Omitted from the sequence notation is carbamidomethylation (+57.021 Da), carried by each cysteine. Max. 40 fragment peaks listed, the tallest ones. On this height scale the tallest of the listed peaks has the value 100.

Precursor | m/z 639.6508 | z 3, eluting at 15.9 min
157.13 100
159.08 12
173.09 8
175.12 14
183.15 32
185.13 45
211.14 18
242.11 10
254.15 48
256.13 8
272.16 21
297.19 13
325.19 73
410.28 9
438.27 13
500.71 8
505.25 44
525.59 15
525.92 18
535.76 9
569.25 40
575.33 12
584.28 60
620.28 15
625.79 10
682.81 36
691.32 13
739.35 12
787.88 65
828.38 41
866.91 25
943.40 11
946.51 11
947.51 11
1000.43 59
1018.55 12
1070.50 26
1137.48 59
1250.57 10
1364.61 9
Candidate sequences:
1) ALSAPINIHGDHADAMGAR	0.99
Mods: none | Formula: C80H129N27O26S | Calculated mass: 1915.9323 Da | Explained intensity: 81% | Cleavages seen: 14 of 18 | Protein match: Pyruvate synthase subunit PorA (Pyruvate oxidoreductasealpha chain) (POR) (Pyruvic-ferredoxin oxidoreductase subunit alpha) (COPRO5265_1197, B5Y9Q8) | Protein positions: 108-126 | Species: Coprothermobacter proteolyticus | Measured neutral mass: 1915.931 Da | Residues the ladder does not order: A1-L2, A15-A18
Interpreted peaks:
a2: 157.13
internal SA: 159.08
y1: 175.12
internal PI-CO: 183.15
b2: 185.13
internal PI: 211.14
b3-H2O: 254.15
internal SAP: 256.13
b3: 272.16
b4-H2O: 325.19
internal PINI: 438.27
y10++: 500.71
y5: 505.25
y11++: 569.25
internal PINIH: 575.33
y6: 620.28
y12++: 625.79
y13++: 682.81
y7: 691.32
y14++: 739.35
y15++: 787.88
y8: 828.38
y17++: 866.91
y9: 943.40
y10: 1000.43
y11: 1137.48
y12: 1250.57
y13: 1364.61

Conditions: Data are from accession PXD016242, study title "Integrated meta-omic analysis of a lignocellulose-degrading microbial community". Conditions of this sample: organism: SEM1b microbial consortium (Ruminiclostridium thermocellum, Coprothermobacter proteolyticus, Methanothermobacter thermautotrophicus and others); material: cells from culture; medium: spruce cellulose medium; time: 13 h. The sample was digested using trypsin. Instrument = Q Exactive; fragmentation = HCD.